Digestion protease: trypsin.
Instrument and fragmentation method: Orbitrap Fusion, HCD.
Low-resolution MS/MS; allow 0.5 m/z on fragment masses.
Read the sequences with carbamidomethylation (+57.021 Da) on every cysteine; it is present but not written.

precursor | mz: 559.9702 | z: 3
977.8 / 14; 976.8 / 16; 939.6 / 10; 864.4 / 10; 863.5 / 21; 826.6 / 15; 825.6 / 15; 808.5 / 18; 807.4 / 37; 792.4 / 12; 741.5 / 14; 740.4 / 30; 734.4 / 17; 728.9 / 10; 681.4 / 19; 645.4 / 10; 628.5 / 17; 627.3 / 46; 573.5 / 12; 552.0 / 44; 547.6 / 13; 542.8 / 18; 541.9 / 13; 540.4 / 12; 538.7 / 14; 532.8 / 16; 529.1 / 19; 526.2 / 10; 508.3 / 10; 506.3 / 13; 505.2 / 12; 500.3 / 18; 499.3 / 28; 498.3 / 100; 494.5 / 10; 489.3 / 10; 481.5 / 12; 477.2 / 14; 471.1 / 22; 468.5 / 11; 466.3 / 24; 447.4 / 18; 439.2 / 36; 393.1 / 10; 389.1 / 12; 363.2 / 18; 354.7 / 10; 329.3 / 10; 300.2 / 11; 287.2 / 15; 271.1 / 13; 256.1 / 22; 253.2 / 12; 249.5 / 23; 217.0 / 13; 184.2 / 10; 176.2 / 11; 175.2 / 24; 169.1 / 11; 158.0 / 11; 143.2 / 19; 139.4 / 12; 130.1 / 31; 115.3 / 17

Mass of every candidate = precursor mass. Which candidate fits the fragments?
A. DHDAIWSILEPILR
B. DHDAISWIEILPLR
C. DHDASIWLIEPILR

DHDAIWSILEPILR, candidate A. Matched b and y ions per candidate: 12 for A, 9 for B and 10 for C.

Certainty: 99%
Assignments: y1+ 175.2, y4+ 498.3, y5+ 627.3, y6+ 740.4, b2+ 253.2, b4+ 439.2, b5+ 552.0, b9++ 526.2, y1-NH3+ 158.0, y2-NH3+ 271.1, y4+ iso1 499.3, y5+ iso1 628.5, y6+ iso1 741.5